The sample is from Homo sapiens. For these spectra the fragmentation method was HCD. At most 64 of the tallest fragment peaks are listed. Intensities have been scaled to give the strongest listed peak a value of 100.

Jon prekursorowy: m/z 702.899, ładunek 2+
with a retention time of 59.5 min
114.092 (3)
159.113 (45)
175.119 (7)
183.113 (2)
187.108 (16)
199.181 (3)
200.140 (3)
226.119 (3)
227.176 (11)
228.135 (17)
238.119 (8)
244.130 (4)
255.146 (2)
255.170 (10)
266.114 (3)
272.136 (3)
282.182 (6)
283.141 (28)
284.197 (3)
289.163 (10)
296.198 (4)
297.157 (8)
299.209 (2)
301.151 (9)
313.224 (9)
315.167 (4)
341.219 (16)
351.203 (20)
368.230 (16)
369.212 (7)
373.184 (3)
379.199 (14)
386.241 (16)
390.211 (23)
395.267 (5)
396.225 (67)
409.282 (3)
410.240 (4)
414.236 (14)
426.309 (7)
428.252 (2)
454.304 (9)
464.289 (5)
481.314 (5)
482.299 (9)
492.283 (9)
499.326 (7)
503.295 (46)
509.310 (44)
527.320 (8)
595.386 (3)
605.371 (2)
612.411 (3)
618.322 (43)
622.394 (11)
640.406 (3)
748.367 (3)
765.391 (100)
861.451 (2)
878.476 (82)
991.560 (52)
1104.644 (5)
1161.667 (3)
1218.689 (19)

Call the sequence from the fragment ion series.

Precursor neutral mass is 1403.783 Da (m/z 702.899, charge state 2+).

Reading from the C-terminal end, the y series starts at water plus a proton (19.018):
y1 175.119: +156.101 = R
y2 289.163: +114.044 = N
y3 390.211: +101.048 = T
y4 503.295: +113.084 = L/I
y5 618.322: +115.027 = D
y6 765.391: +147.069 = F
y7 878.476: +113.085 = L/I
y8 991.560: +113.084 = L/I
y9 1104.644: +113.084 = L/I
y10 1161.667: +57.023 = G
y11 1218.689: +57.022 = G
From the last y ion to the whole peptide (MH+): 186.10 = a gap that may be S + V (this step gives no order)

From the N-terminus, the b series, with one proton (1.007) as its origin:
b2 187.108: +186.101 = a gap that may be S + V (this step gives no order)
b3 244.130: +57.022 = G
b4 301.151: +57.021 = G
b5 414.236: +113.085 = L/I
b6 527.320: +113.084 = L/I
b7 640.406: +113.086 = L/I

From these steps alone: [186.101 Da]GGLLLFDLTNR. Each L may be isoleucine.

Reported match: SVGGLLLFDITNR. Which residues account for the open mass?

SV weighs 186.100, for the gap of 186.101.
The peptide's calculated mass is 1403.777 Da.

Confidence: confident
Ion assignments: {"a(2)": 159.113, "y(1)": 175.119, "b(2)": 187.108, "LL-CO internal": 199.181, "b(3)-H2O": 226.119, "LL internal": 227.176, "GGL internal": 228.135, "b(3)": 244.130, "y(2)-NH3": 272.136, "b(4)-H2O": 283.141, "GLL internal": 284.197, "y(2)": 289.163, "b(4)": 301.151, "GGLL internal": 341.219, "y(3)-NH3": 373.184, "a(5)": 386.241, "y(3)": 390.211, "b(5)-H2O": 396.225, "b(5)": 414.236, "a(6)": 499.326, "y(4)": 503.295, "b(6)-H2O": 509.310, "b(6)": 527.320, "a(7)": 612.411, "y(5)": 618.322, "b(7)-H2O": 622.394, "b(7)": 640.406, "y(6)-NH3": 748.367, "y(6)": 765.391, "y(7)-NH3": 861.451, "y(7)": 878.476, "y(8)": 991.560, "y(9)": 1104.644, "y(10)": 1161.667, "y(11)": 1218.689}